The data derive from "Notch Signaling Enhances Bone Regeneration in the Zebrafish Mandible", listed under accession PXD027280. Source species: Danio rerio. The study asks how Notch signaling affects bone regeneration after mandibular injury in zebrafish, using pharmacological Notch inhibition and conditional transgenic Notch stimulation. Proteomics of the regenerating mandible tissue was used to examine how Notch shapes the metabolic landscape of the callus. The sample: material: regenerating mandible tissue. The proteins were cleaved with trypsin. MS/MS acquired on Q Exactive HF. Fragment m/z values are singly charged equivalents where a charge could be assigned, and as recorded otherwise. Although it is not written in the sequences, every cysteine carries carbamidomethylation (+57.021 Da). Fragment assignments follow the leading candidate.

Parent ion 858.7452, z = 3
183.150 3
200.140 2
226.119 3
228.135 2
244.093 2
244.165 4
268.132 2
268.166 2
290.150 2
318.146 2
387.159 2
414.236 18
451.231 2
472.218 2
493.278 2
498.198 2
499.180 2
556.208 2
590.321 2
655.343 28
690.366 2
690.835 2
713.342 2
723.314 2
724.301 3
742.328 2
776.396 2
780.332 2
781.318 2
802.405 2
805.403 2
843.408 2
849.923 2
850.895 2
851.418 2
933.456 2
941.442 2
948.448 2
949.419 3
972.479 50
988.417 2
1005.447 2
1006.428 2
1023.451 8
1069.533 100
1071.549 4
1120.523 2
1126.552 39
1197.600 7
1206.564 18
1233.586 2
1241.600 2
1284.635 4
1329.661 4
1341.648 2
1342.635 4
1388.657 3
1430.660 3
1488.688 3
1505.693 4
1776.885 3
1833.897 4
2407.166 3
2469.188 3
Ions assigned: y2 +PK 244.165 | y4 +P[+15.9949]G 414.236 | y7 +P[+15.9949]GA 655.343 | y8 +F 802.405 | y10 +P[+15.9949]G 972.479 | y11 +P 1069.533 | y12 +G 1126.552 | y13 +A 1197.600 | y14 +S 1284.635 | y15 +G 1341.648 | y17 2+ +PL 776.396 | y20 +PAG 1776.885 | y21 +G 1833.897 | b3 +GAD 244.093 | b13 1023.451 | b15 +PL 1233.586 | b19 1505.693 | y25-H2O 2+ 1071.549 | b6-H2O 498.198 | b6-NH3 499.180 | b7-NH3 556.208 | b9-H2O 723.314 | b9-NH3 724.301 | b10-H2O 780.332 | b10-NH3 781.318 | b13-H2O 1005.447 | b13-NH3 1006.428 | b18-H2O 1430.660 | b19-NH3 1488.688 | internal GPA 226.119 | internal GPP[+15.9949] 268.132 | internal GPL 268.166 | internal P[+15.9949]GF 318.146 | internal PAGPAG 451.231 | internal PAGPLG 493.278
Interpretation: GADGNTGPAGPAGPLGSAGPP[+15.9949]GFP[+15.9949]GAP[+15.9949]GPK
Conf.: 70%